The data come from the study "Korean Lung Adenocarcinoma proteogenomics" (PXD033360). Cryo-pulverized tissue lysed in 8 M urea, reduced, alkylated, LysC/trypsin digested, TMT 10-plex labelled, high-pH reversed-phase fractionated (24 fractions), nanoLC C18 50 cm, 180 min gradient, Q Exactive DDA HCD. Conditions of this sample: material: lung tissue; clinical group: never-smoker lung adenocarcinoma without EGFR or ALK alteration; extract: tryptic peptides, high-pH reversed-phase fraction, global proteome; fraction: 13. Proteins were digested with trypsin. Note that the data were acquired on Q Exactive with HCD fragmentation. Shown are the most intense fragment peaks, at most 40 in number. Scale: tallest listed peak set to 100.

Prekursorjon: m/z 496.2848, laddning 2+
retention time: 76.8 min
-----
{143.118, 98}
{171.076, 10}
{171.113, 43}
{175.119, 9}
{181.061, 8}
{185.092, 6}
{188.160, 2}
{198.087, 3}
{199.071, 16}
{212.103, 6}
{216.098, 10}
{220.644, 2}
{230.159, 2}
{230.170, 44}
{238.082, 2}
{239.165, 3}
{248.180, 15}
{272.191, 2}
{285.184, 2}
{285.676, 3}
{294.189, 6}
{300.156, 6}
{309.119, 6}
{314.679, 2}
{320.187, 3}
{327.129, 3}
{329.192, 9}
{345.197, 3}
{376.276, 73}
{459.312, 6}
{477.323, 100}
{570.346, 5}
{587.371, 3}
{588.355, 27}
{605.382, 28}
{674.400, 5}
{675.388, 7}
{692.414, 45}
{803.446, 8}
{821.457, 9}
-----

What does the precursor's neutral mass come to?
Using (m/z − 1.00728) × 2, the mass is 990.555 Da.

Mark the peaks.
y1 +K[TMT6plex] 376.28
y2 +T 477.32
y3 +Q 605.38
y4 +S 692.41
y5 +E 821.46
b2 +GL 171.11
b3 +E 300.16
y2-H2O 459.31
y3-H2O 587.37
y3-NH3 588.36
y4-H2O 674.40
y4-NH3 675.39
y5-H2O 803.45
a2 143.12
int. SQ-H2O 198.09
int. SQ 216.10
cleaved tag 230.17

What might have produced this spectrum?
GLESQTK[TMT6plex]
Est. probability: 99%

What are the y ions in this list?
y1, y2, y3, y4 and y5.

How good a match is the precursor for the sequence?
The theoretical value, m/z 496.2847, yields a relative error of +0.2 ppm.

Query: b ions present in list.
b2 and b3.